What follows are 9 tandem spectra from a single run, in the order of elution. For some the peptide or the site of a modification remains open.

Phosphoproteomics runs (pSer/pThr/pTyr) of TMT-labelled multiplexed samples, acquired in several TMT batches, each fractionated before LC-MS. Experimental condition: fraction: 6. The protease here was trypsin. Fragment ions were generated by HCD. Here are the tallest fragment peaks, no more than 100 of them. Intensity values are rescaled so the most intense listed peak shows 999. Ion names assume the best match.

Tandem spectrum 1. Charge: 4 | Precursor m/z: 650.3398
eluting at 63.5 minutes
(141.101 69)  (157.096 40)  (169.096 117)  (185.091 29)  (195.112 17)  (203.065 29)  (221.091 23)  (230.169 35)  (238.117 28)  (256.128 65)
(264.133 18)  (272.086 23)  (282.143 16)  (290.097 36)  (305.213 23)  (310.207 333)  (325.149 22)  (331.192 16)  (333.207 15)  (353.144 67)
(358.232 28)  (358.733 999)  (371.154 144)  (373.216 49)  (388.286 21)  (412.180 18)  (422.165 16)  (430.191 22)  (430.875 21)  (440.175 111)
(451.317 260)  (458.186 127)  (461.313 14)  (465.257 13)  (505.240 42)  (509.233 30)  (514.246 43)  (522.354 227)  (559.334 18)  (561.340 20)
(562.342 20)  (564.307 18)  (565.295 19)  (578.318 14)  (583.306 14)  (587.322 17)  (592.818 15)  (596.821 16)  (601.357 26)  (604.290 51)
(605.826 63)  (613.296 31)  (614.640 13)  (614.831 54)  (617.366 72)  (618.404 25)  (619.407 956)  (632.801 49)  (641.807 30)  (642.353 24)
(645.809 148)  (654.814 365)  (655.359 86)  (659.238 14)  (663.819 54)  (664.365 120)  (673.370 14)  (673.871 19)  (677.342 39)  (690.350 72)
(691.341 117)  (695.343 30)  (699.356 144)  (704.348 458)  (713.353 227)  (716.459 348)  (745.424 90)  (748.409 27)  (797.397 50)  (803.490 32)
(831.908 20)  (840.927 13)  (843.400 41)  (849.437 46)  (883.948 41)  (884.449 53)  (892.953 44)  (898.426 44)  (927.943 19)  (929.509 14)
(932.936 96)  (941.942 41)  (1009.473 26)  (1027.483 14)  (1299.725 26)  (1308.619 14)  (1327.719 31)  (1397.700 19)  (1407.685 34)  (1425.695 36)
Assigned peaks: {"141.101": "PA-CO internal", "157.096": "PS-CO internal", "169.096": "PA internal", "185.091": "PS internal", "195.112": "PP internal", "203.065": "SD internal", "238.117": "PAS-H2O internal", "256.128": "PAS internal", "264.133": "PSP-H2O internal", "272.086": "SDS-H2O internal", "282.143": "PSP internal", "290.097": "SDS internal", "305.213": "tag ion", "310.207": "y3²⁺", "358.733": "y4²⁺", "371.154": "PASD internal", "373.216": "b4-H3PO4²⁺", "451.317": "y1", "458.186": "PASDS internal", "461.313": "b1", "465.257": "b6-H3PO4²⁺", "505.240": "b6-H2O²⁺", "514.246": "b6²⁺", "522.354": "y2", "564.307": "b8-H3PO4²⁺", "578.318": "y9-H2O²⁺", "583.306": "PSPTTV internal", "587.322": "y9²⁺", "604.290": "b8-H2O²⁺", "613.296": "b8²⁺", "614.831": "b9-H3PO4²⁺", "617.366": "b3-H3PO4", "619.407": "y3", "654.814": "b9-H2O²⁺", "663.819": "b9²⁺", "664.365": "b10-H3PO4²⁺", "704.348": "b10-H2O²⁺", "713.353": "b10²⁺", "716.459": "y4", "745.424": "b4-H3PO4", "748.409": "b12-H3PO4²⁺", "797.397": "b12²⁺", "803.490": "y5", "831.908": "b13-H2O²⁺", "843.400": "b4", "849.437": "b14-H3PO4²⁺", "892.953": "b15-H3PO4²⁺", "898.426": "b14²⁺", "929.509": "b6-H3PO4", "932.936": "b15-H2O²⁺", "941.942": "b15²⁺", "1009.473": "b6-H2O", "1027.483": "b6", "1308.619": "b9-H2O", "1327.719": "b10-H3PO4", "1397.700": "a10", "1407.685": "b10-H2O", "1425.695": "b10"}
Possible peptides:
#1 [+304.2071]-RS[+79.9663]SQPSPTTVPASDSPPAK[+304.2071] | 50%
#2 [+304.2071]-RSS[+79.9663]QPSPTTVPASDSPPAK[+304.2071] | 45%

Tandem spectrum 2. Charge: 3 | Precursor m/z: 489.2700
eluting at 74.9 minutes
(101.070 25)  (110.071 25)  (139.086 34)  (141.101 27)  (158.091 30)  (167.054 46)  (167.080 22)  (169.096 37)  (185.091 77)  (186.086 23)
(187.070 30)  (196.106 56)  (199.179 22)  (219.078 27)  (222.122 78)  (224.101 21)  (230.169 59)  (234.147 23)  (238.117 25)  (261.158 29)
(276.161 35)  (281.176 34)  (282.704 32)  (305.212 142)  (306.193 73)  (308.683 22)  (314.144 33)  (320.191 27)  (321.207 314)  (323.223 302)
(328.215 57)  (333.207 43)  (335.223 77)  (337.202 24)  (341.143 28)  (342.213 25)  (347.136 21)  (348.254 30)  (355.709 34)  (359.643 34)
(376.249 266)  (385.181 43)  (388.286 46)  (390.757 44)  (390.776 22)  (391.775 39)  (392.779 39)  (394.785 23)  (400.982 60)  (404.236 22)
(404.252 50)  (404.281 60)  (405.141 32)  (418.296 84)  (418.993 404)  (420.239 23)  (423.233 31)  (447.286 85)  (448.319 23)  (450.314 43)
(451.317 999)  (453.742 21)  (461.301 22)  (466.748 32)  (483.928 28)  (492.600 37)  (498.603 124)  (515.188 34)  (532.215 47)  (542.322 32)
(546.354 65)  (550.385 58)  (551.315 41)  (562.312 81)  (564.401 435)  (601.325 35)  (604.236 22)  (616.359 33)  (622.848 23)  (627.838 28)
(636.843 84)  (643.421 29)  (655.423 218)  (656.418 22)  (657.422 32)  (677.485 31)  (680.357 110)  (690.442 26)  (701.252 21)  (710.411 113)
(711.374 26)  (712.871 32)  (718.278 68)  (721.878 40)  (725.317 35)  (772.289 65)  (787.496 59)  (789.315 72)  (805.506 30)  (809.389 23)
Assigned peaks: {"101.070": "immonium Q", "158.091": "a2", "186.086": "b2", "282.704": "y2²⁺", "305.212": "tag ion", "314.144": "b3", "347.136": "QAM[+15.9949] internal", "385.181": "b4", "405.141": "AM[+15.9949]AD internal", "451.317": "y1", "515.188": "b5-NH3", "532.215": "b5", "564.401": "y2", "677.485": "y3", "701.252": "b7-NH3", "718.278": "b7", "725.317": "b8-CH4SO", "772.289": "b8-NH3", "789.315": "b8"}
Possible peptides:
#1 NAQAM[+15.9949]ADALLK[+304.2071] | 99%
PTMs: oxidation on M5 and a TMTpro tag on K11
Chemical formula: C56[13C]7H109N15[15N]2O20S
Cleavages seen: 8 of 10

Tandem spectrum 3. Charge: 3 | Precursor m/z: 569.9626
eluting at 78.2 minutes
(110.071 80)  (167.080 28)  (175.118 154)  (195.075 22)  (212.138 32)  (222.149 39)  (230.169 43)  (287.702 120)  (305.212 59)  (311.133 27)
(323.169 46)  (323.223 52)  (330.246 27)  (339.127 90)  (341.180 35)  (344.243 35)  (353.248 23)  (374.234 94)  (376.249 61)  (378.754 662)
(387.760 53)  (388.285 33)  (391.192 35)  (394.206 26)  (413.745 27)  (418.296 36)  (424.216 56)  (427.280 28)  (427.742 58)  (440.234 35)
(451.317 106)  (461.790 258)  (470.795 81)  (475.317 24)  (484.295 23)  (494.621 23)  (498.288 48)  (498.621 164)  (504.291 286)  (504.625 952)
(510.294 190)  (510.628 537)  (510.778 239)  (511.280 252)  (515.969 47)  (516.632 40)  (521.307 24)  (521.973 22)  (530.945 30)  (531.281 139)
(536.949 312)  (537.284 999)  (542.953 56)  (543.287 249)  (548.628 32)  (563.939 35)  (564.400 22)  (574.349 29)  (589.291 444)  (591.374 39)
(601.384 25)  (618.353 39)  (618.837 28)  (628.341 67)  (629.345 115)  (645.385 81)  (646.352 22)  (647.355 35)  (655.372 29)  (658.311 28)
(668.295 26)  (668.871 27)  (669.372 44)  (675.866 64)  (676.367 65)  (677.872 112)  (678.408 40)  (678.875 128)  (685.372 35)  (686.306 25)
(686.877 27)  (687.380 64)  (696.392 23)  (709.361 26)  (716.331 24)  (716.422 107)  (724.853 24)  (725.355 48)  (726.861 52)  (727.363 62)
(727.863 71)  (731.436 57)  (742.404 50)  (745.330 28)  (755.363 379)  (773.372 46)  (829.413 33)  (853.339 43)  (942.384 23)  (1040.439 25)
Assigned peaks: {"110.071": "immonium H", "305.212": "tag ion", "440.234": "y5²⁺", "451.317": "y1", "548.628": "prec-CH4SO³⁺", "591.374": "y3-CH4SO", "618.353": "b3-H3PO4", "618.837": "y8²⁺", "655.372": "y3", "678.408": "y4-CH4SO", "716.331": "b3", "731.436": "b4-H3PO4", "742.404": "y4", "829.413": "b4"}
Possible peptides:
#1 [+304.2071]-S[+79.9663]PFLHSGM[+15.9949]K[+304.2071] | 65%
#2 something else | 35%

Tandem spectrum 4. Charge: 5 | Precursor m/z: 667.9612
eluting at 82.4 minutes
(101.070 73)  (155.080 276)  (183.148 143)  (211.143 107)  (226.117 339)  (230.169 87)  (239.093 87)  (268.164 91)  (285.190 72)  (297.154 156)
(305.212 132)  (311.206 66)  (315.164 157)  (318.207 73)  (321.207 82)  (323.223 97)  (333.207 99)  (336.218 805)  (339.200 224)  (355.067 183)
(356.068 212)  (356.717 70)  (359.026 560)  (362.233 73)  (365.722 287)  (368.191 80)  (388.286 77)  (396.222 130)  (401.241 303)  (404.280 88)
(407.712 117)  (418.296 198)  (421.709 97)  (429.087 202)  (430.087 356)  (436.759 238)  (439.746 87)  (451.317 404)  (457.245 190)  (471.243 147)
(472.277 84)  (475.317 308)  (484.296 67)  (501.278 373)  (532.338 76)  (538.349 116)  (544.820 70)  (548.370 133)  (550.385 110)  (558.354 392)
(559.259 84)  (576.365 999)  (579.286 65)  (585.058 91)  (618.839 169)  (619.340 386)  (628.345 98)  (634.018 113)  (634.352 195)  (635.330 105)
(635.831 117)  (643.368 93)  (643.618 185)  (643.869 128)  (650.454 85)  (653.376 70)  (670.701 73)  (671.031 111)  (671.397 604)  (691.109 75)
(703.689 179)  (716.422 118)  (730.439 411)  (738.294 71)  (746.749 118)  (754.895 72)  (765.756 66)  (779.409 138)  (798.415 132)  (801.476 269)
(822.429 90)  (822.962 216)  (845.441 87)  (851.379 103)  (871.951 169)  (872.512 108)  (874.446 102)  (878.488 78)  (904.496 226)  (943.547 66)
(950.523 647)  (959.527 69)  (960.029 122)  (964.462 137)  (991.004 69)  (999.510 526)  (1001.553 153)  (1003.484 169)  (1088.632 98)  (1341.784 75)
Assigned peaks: {"101.070": "immonium Q", "226.117": "PGA internal", "268.164": "GPL internal", "297.154": "PGAA internal", "305.212": "tag ion", "339.200": "PLQ internal", "362.233": "b1", "368.191": "PGAAA internal", "396.222": "GPLQ internal", "451.317": "y1", "475.317": "b2", "544.820": "y7²⁺", "548.370": "a3", "550.385": "y2", "558.354": "b3-H2O", "576.365": "b3", "671.397": "y9²⁺", "730.439": "b5", "754.895": "y10²⁺", "779.409": "y18³⁺", "798.415": "y19³⁺", "801.476": "b6", "822.962": "y12-H3PO4²⁺", "871.951": "y12²⁺", "872.512": "b7", "943.547": "b8", "950.523": "y15-H3PO4²⁺", "991.004": "y15-NH3²⁺", "999.510": "y15²⁺", "1088.632": "y7", "1341.784": "y9"}
Possible peptides:
#1 [+304.2071]-GLTPGAAAGPLQPSAPHS[+79.9663]PRPQQGQVK[+304.2071] | 99%
PTMs: a TMTpro tag on the N-terminus, phosphorylation on S18 and a TMTpro tag on K27
Chemical formula: C131[13C]14H238N39[15N]4O44P
Cleavages seen: 15 of 26

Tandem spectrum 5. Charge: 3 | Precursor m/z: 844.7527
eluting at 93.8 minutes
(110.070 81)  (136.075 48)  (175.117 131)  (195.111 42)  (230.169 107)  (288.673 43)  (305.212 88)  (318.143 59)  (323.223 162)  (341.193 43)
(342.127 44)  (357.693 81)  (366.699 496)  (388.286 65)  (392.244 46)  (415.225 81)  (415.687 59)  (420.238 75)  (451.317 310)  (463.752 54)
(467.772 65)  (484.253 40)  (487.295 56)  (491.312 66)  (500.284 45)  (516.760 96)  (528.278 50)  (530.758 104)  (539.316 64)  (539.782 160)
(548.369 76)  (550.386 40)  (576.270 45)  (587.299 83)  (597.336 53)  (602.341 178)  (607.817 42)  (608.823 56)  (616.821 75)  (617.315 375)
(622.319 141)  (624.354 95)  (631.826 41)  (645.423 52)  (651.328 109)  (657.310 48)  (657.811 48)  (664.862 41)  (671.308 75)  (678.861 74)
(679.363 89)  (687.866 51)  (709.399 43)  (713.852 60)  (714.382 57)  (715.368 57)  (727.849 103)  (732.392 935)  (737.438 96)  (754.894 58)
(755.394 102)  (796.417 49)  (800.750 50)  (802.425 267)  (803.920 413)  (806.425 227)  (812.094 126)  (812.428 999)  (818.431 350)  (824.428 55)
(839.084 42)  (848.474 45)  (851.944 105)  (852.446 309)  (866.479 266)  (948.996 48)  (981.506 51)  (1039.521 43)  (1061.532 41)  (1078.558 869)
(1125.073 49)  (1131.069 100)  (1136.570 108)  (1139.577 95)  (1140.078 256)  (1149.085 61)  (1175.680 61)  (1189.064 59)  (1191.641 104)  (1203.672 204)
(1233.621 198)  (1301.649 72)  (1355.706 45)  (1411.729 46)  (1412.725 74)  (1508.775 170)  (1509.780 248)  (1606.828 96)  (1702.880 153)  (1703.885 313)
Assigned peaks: {"110.070": "immonium H", "136.075": "immonium Y", "175.117": "y1", "288.673": "b2²⁺", "305.212": "tag ion", "318.143": "PGY internal", "342.127": "PDE internal", "366.699": "b4-H3PO4²⁺", "392.244": "a1", "415.225": "b5-H3PO4²⁺", "415.687": "b4²⁺", "420.238": "b1", "463.752": "b6-H3PO4²⁺", "487.295": "y4", "528.278": "PPGYI internal", "539.782": "y9²⁺", "622.319": "b9-H3PO4²⁺", "624.354": "y5", "671.308": "b9²⁺", "678.861": "b10-H3PO4²⁺", "679.363": "b10-H3PO4²⁺ 13C", "727.849": "b10²⁺", "732.392": "b4-H3PO4", "737.438": "y6", "754.894": "y13²⁺", "755.394": "y13²⁺ 13C", "812.094": "prec-H3PO4³⁺", "839.084": "prec-NH3³⁺", "848.474": "y7-H2O", "851.944": "y15²⁺", "866.479": "y7", "981.506": "y8", "1061.532": "y9-NH3", "1078.558": "y9", "1191.641": "y10", "1411.729": "y12", "1412.725": "y12 13C", "1508.775": "y13", "1509.780": "y13 13C", "1702.880": "y15", "1703.885": "y15 13C"}
Possible peptides:
#1 [+304.2071]-DRSS[+79.9663]PPPGYIPDELHQIAR | 98%
PTMs: a TMTpro tag on the N-terminus and phosphorylation on S4
Chemical formula: C102[13C]7H172N29[15N]2O36P
Cleavages seen: 13 of 18

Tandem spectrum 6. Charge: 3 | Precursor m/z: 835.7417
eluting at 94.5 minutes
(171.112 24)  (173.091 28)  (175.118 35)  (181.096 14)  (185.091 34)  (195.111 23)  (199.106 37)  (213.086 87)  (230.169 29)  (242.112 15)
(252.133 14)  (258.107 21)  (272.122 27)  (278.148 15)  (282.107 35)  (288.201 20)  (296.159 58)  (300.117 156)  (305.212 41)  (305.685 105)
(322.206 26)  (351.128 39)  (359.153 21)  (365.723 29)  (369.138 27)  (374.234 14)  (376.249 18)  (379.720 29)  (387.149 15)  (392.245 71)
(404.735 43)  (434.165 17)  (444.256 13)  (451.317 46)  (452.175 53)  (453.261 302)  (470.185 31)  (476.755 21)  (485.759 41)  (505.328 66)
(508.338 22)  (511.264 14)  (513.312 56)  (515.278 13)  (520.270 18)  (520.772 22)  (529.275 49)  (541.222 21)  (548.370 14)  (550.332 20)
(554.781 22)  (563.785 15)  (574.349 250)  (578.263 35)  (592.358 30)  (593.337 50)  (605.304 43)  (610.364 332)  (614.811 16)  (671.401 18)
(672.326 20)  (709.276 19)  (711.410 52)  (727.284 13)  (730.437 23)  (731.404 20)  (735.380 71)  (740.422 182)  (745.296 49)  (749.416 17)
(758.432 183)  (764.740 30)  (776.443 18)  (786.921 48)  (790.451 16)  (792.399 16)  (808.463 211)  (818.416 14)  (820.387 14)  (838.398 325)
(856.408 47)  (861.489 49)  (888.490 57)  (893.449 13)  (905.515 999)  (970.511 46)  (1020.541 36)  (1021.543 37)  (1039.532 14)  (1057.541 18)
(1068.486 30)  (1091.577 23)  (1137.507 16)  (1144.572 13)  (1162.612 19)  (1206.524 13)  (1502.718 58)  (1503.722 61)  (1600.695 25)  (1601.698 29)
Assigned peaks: {"171.112": "PT-CO internal", "173.091": "TA internal", "175.118": "y1", "181.096": "PT-H2O internal", "185.091": "PS internal", "195.111": "PP internal", "199.106": "PT internal", "213.086": "PD internal", "258.107": "AAD internal", "278.148": "PPT-H2O internal", "282.107": "SPD-H2O internal", "288.201": "y2", "296.159": "PPT internal", "300.117": "SPD internal", "305.212": "tag ion", "305.685": "y5²⁺", "359.153": "TAAD internal", "387.149": "SPDS internal", "392.245": "b1", "404.735": "y7²⁺", "444.256": "y8-H2O²⁺", "453.261": "y8²⁺", "505.328": "b2", "513.312": "y4", "574.349": "b3-H3PO4", "593.337": "y5-NH3", "610.364": "y5", "671.401": "b4-H3PO4", "672.326": "b3", "711.410": "y6", "758.432": "b5-H3PO4", "790.451": "y7-H2O", "808.463": "y7", "838.398": "b5-H2O", "856.408": "b5", "888.490": "y8-NH3", "905.515": "y8", "970.511": "b7-H3PO4", "1020.541": "y9", "1021.543": "y9 13C", "1057.541": "b8-H3PO4", "1068.486": "b7", "1091.577": "y10", "1137.507": "b8-H2O", "1144.572": "b9-H3PO4", "1162.612": "y11", "1502.718": "b13-H3PO4", "1503.722": "b13-H3PO4 13C", "1600.695": "b13", "1601.698": "b13 13C"}
Possible peptides:
#1 [+304.2071]-SLS[+79.9663]PSPDSSTAADPPTPPQLR | 95%
PTMs: a TMTpro tag on the N-terminus and phosphorylation on S3
Chemical formula: C98[13C]7H171N26[15N]2O40P
Cleavages seen: 15 of 20

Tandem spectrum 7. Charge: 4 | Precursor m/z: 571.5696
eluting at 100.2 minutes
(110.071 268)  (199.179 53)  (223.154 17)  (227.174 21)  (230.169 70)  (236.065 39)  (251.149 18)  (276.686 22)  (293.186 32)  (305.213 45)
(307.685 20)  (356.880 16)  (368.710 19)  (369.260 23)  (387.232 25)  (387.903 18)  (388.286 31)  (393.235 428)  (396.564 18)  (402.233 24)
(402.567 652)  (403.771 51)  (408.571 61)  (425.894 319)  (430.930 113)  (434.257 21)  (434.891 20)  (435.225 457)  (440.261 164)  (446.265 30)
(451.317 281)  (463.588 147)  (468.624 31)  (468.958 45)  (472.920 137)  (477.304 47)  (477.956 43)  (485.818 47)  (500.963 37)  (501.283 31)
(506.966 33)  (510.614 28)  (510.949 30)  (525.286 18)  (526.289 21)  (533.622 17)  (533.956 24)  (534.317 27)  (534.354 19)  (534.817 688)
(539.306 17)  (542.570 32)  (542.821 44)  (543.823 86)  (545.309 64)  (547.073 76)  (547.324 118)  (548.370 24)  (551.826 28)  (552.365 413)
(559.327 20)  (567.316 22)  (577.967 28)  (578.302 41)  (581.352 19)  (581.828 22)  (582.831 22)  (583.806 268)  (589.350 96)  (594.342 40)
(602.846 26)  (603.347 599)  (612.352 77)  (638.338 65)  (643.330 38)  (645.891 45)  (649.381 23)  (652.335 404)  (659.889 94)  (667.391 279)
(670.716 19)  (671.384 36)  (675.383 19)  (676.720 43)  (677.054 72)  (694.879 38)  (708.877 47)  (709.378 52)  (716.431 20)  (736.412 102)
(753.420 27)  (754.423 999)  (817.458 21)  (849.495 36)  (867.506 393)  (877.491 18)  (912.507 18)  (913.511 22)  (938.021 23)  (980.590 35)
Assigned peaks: {"110.071": "immonium H", "199.179": "LI-CO internal", "223.154": "HL-CO internal", "227.174": "LI internal", "251.149": "HL internal", "276.686": "y2²⁺", "305.213": "tag ion", "368.710": "y4-H2O²⁺", "369.260": "b1²⁺", "403.771": "b2-H3PO4²⁺", "434.257": "y5²⁺", "435.225": "b5³⁺", "451.317": "y1", "472.920": "b6³⁺", "477.304": "b3-H3PO4²⁺", "510.614": "b7³⁺", "510.949": "b7³⁺ 13C", "526.289": "b3²⁺", "534.354": "y2-H2O", "534.817": "b4-H3PO4²⁺", "547.073": "prec-H3PO4⁴⁺", "547.324": "prec-H3PO4⁴⁺ 13C", "552.365": "y2", "559.327": "y7²⁺", "577.967": "b9³⁺", "578.302": "b9³⁺ 13C", "583.806": "b4²⁺", "603.347": "b5-H3PO4²⁺", "643.330": "b5-H2O²⁺", "649.381": "y3-H2O", "652.335": "b5²⁺", "659.889": "b6-H3PO4²⁺", "667.391": "y3", "708.877": "b6²⁺", "709.378": "b6²⁺ 13C", "716.431": "b7-H3PO4²⁺", "736.412": "y4-H2O", "754.423": "y4", "817.458": "b9-H3PO4²⁺", "849.495": "y5-H2O", "867.506": "y5", "980.590": "y6"}
Possible peptides:
#1 [+304.2071]-K[+304.2071]S[+79.9663]FDHLISDTK[+304.2071] | 99%
PTMs: a TMTpro tag on the N-terminus, a TMTpro tag on K1, phosphorylation on S2 and a TMTpro tag on K11
Chemical formula: C81[13C]21H167N18[15N]6O31P
Cleavages seen: 9 of 10

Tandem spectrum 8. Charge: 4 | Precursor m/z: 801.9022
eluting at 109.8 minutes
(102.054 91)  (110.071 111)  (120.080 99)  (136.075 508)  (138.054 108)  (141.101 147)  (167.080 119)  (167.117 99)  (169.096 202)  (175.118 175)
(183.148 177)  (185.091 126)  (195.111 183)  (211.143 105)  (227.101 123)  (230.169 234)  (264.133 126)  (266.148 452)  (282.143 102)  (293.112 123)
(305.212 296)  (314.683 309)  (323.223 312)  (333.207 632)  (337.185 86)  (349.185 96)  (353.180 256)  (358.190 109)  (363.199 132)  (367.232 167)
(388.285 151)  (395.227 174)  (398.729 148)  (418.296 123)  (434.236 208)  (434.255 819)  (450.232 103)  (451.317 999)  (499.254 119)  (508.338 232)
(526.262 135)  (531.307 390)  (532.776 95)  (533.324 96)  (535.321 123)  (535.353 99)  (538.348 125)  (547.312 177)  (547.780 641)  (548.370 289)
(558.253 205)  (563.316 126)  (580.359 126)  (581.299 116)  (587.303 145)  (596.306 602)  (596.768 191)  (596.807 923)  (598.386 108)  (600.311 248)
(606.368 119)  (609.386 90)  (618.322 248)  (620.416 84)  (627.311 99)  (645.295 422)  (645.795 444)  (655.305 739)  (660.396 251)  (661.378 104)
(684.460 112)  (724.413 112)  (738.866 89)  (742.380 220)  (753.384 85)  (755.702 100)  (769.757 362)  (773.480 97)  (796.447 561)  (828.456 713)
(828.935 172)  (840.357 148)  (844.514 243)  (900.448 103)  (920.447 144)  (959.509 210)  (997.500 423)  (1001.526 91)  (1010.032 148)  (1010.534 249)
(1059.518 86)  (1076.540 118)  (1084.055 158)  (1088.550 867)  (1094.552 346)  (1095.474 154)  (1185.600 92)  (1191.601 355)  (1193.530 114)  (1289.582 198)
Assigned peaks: {"102.054": "immonium E", "136.075": "immonium Y", "175.118": "y1", "264.133": "PSP-H2O internal", "266.148": "PPA internal", "282.143": "PSP internal", "305.212": "tag ion", "337.185": "PAPA internal", "349.185": "y3", "353.180": "PAPS internal", "363.199": "PPPA internal", "395.227": "PSPL internal", "434.236": "PPAPA internal", "434.255": "b1", "450.232": "PAPSP internal", "499.254": "y10-H3PO4²⁺", "526.262": "PPPAY internal", "531.307": "b2", "547.780": "y11-H3PO4²⁺", "558.253": "PPAYE internal", "563.316": "PAPSPL internal", "596.306": "y12-H3PO4²⁺", "596.768": "y11²⁺", "645.295": "y12²⁺", "645.795": "y12²⁺ 13C", "655.305": "PPPAYE internal", "742.380": "y7-H3PO4", "796.447": "b5", "828.935": "y17-H3PO4²⁺", "840.357": "y7", "900.448": "y9-H3PO4", "959.509": "b6", "997.500": "y10-H3PO4", "1010.032": "y21-H3PO4²⁺", "1010.534": "y21-H3PO4²⁺ 13C", "1088.550": "b7", "1094.552": "y11-H3PO4", "1095.474": "y10", "1185.600": "b8", "1191.601": "y12-H3PO4", "1289.582": "y12"}
Possible peptides:
#1 [+304.2071]-EPPPAYEPPAPAPSPLPPPSAPS[+79.9663]VQSSR | 60%
#2 [+304.2071]-EPPPAYEPPAPAPSPLPPPSAPSVQSS[+79.9663]R | 20%
#3 [+304.2071]-EPPPAYEPPAPAPSPLPPPSAPSVQS[+79.9663]SR | 10%

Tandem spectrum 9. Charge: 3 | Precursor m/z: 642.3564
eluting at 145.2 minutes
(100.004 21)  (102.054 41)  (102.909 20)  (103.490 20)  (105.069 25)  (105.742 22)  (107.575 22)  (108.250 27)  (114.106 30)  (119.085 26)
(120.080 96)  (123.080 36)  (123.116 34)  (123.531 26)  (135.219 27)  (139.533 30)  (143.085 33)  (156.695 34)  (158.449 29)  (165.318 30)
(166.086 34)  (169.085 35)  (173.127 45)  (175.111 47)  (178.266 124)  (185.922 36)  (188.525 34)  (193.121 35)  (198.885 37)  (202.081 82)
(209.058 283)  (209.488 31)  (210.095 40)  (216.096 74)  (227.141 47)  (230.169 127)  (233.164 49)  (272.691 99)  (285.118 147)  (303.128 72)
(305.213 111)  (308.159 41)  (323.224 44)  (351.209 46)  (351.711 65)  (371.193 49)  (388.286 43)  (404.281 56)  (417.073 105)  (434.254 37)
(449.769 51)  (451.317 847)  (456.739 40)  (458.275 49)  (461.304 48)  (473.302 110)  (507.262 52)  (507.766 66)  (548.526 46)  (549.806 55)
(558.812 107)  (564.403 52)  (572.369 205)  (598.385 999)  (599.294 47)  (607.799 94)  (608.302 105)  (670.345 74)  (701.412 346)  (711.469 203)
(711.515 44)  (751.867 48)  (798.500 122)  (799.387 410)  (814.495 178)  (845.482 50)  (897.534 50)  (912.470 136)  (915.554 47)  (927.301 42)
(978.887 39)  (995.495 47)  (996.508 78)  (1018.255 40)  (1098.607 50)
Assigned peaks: {"102.054": "immonium E", "120.080": "immonium F", "202.081": "NS internal", "216.096": "TN internal", "285.118": "TNS-H2O internal", "303.128": "TNS internal", "305.213": "tag ion", "404.281": "b1", "451.317": "y1", "473.302": "b2-H3PO4", "572.369": "b3-H3PO4", "598.385": "y2", "670.345": "b3", "701.412": "b4-H3PO4", "711.469": "y3", "798.500": "y4", "799.387": "b4", "814.495": "b5-H3PO4", "912.470": "b5"}
Possible peptides:
#1 [+304.2071]-VS[+79.9663]VELTNSLFK[+304.2071] | 99%
PTMs: a TMTpro tag on the N-terminus, phosphorylation on S2 and a TMTpro tag on K11
Chemical formula: C72[13C]14H144N15[15N]4O27P
Cleavages seen: 8 of 10